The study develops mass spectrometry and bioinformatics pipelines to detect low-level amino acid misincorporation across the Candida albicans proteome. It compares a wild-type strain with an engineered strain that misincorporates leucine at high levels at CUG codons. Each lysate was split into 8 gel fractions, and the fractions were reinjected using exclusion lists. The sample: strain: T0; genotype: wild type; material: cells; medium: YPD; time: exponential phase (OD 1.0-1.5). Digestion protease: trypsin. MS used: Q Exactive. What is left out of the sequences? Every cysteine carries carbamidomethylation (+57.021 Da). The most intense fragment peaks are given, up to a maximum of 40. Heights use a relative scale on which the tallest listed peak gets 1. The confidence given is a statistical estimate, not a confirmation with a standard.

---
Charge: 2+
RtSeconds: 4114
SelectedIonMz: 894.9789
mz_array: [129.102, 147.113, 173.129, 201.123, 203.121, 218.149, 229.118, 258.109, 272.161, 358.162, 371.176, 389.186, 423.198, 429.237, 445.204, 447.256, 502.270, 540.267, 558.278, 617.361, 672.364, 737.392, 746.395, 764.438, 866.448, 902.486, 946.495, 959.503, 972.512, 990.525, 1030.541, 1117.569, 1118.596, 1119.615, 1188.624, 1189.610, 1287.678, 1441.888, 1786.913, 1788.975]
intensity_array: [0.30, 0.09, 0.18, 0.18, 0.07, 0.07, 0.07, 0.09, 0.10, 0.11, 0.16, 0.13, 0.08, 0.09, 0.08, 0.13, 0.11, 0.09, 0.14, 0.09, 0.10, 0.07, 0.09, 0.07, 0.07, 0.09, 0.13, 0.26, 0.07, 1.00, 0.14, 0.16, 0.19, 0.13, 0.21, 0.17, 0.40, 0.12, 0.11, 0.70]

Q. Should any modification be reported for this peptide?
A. No, nothing to report.

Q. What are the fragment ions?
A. [(147.113, "y1 +K"), (746.395, "y6"), (902.486, "y8 +GV"), (959.503, "y9 +G"), (1030.541, "y10 +A"), (1117.569, "y11 +S"), (1188.624, "y12 +A"), (1287.678, "y13 +V"), (389.186, "b4"), (502.270, "b5 +I"), (129.102, "y1-18"), (371.176, "b4-18"), (203.121, "a2"), (272.161, "internal-SAI"), (358.162, "internal-VEE")]

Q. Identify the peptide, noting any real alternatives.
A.
- MVSAIVASAGGVEEDLIK (0.90)

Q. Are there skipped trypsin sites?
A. No missed cleavages.

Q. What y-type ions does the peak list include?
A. y1, y6, y8, y9, y10, y11, y12 and y13.

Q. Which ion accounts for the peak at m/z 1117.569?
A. The ion y11 gives the peak at m/z 1117.569; it corresponds to the last 11 residues (SAGGVEEDLIK), charge 1+.

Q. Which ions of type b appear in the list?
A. b4 and b5.